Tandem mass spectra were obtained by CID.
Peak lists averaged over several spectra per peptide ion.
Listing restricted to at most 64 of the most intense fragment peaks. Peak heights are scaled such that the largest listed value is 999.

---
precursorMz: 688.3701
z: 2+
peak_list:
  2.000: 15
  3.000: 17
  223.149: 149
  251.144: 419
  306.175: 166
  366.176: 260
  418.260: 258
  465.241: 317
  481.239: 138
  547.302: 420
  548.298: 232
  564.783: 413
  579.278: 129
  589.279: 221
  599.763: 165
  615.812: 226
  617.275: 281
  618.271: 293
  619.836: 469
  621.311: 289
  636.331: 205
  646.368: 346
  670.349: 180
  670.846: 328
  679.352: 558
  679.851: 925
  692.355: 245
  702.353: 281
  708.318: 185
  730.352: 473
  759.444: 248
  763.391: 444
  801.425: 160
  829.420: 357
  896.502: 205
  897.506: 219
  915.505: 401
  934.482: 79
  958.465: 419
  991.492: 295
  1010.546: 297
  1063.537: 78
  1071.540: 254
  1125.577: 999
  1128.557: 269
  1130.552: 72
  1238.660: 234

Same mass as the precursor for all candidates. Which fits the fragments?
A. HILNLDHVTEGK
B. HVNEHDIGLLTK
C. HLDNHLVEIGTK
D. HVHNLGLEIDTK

Answer: C
For the b and y ions, the match counts are 5 for A, 7 for B, 18 for C and 4 for D.

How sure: 0.99
Peak assignments: a2 223.15, b2 251.14, b3 366.18, y4 418.26, y5 547.30, y5 M+1 548.30, b10++ 564.78, a5 589.28, b5 617.28, y11++ 619.84, y6 646.37, prec-H2O++ 679.35, prec-NH3++ 679.85, a6 702.35, b6 730.35, y7 759.44, a7 801.43, b7 829.42, y8 896.50, y8 M+1 897.51, b8 958.47, y9 1010.55, b9 1071.54, y10 1125.58, b10 1128.56, y11 1238.66